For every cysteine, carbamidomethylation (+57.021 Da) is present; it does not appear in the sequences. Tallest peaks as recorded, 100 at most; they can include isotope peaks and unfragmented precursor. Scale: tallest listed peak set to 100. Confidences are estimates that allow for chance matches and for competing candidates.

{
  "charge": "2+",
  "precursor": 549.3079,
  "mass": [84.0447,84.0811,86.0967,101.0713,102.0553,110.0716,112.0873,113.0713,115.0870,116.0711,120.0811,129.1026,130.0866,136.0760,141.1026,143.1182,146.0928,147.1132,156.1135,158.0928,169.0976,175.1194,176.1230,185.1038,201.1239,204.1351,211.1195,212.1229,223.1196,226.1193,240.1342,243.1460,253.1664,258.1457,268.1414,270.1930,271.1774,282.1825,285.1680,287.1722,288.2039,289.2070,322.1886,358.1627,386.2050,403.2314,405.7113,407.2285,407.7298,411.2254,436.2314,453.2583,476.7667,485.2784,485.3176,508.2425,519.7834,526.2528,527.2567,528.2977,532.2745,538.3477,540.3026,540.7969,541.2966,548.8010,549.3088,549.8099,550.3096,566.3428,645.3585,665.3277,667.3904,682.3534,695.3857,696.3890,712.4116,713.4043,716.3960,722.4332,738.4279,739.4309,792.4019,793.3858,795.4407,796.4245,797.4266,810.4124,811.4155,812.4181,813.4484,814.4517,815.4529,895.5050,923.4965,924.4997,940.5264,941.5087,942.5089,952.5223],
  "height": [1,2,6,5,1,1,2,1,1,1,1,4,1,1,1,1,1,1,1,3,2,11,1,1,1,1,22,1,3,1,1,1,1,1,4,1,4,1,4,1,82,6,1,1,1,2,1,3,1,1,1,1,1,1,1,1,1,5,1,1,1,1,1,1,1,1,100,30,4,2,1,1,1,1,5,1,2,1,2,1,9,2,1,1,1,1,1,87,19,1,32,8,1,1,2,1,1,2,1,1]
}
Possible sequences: no confident match

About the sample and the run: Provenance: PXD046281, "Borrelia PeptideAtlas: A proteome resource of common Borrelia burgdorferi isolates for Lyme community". Organism(s): Borreliella burgdorferi.